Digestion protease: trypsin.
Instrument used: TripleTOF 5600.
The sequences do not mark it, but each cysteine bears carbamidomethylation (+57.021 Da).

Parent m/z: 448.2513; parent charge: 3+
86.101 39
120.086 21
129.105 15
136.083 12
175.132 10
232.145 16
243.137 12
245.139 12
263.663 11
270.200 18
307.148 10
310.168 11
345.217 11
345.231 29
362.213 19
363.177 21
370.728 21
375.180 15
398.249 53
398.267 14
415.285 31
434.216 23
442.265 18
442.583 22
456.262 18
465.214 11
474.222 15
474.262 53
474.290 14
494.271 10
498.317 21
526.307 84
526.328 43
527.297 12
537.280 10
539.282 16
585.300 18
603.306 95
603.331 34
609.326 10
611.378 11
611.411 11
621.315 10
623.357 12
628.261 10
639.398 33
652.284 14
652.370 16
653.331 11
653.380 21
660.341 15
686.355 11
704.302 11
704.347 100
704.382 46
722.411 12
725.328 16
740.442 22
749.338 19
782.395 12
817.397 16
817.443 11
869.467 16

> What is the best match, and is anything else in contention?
{"RIQQLTEEIGR": "99%"}

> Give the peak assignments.
y3 +IGR at 345.231, y4 +E at 474.262, y5 +E at 603.306, y6 +T at 704.347, y7 +L at 817.443, y9++ +QQ at 537.280, b3 +RIQ at 398.249, b4 +Q at 526.307, b4++ at 263.663, b5 +L at 639.398, b6 +T at 740.442, b6++ at 370.728, b7 +E at 869.467, y4-H2O at 456.262, y5-H2O at 585.300, y6-H2O at 686.355, b6-NH3++ at 362.213, p-NH3+++ at 442.583

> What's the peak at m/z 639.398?
The peak at m/z 639.398 belongs to b5, i.e. the first 5 residues (RIQQL), charge 1+.